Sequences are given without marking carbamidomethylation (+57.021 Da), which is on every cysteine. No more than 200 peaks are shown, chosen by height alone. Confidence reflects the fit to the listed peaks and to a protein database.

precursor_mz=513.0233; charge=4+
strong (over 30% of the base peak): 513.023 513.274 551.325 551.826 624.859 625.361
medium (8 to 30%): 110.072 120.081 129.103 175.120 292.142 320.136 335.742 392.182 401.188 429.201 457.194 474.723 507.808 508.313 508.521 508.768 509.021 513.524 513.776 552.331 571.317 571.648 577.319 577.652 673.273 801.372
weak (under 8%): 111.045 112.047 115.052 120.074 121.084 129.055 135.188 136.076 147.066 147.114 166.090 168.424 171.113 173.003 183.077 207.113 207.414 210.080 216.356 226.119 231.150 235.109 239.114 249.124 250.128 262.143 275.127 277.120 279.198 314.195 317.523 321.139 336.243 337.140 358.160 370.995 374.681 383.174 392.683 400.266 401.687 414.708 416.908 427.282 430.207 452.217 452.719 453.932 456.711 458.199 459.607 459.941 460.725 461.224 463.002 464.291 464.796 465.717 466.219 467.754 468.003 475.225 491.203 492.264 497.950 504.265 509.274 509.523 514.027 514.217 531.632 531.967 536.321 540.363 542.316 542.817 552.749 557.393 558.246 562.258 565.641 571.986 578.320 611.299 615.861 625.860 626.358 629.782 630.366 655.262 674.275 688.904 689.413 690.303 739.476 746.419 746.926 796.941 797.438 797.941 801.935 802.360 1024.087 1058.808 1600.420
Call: (pyro)-QAHHTDKFSSQELILRR (confidence 0.99)
Mods: cyclisation to pyroglutamate on the N-terminus; Chemical formula: C89H141N29O27; Mass error: +4.3 ppm; Matched intensity: 84%; Cleavages seen: 13 of 16; Taxon: Homo sapiens; Measured neutral mass: 2048.064 Da
Ion assignments: 110.072 imm(H), 120.081 imm(F), 121.084 imm(F)+i, 175.120 y1, 183.077 b2, 207.113 internal FS-28, 235.109 internal FS, 239.114 internal HT, 275.127 internal HH, 279.198 y4(2+), 292.142 a3, 314.195 y2-17, 320.136 b3, 321.139 b3+i, 335.742 y5(2+), 336.243 y5(2+)+i, 337.140 b6(2+), 392.182 b7-18(2+), 392.683 b7-18(2+)+i, 400.266 y6(2+), 401.188 b7(2+), 401.687 b7(2+)+i, 416.908 y10(3+), 427.282 y3-17, 429.201 a4, 430.207 a4+i, 457.194 b4, 458.199 b4+i, 459.607 y11(3+), 459.941 y11(3+)+i, 464.291 y7(2+), 464.796 y7(2+)+i, 465.717 b8-18(2+), 466.219 b8-18(2+)+i, 474.723 b8(2+), 475.225 b8(2+)+i, 491.203 internal HHTD, 497.950 y12(3+), 507.808 y8(2+), 508.313 y8(2+)+i, 508.521 precursor-18(4+), 508.768 precursor-17(4+), 509.021 precursor-17(4+)+i, 509.274 precursor-17(4+)+2i, 513.023 precursor(4+), 513.274 precursor(4+)+i, 513.524 precursor(4+)+2i, 513.776 precursor(4+)+3i, 531.632 y13(3+), 531.967 y13(3+)+i, 540.363 y4-17, 542.316 y9-18(2+), 542.817 y9-18(2+)+i, 551.325 y9(2+), 551.826 y9(2+)+i, 552.331 y9(2+)+2i, 552.749 b10-18(2+), 557.393 y4, 558.246 b5, 577.319 y14(3+), 577.652 y14(3+)+i, 615.861 y10-18(2+), 624.859 y10(2+), 625.361 y10(2+)+i, 625.860 y10(2+)+2i, 626.358 y10(2+)+3i, 655.262 b6-18, 673.273 b6, 674.275 b6+i, 688.904 y11(2+), 690.303 b12(2+), 746.419 y12(2+), 746.926 y12(2+)+i, 796.941 y13(2+), 797.438 y13(2+)+i, 797.941 y13(2+)+2i, 801.372 b7

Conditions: The specimen is from Homo sapiens. Digested with trypsin. Fragmentation used: HCD.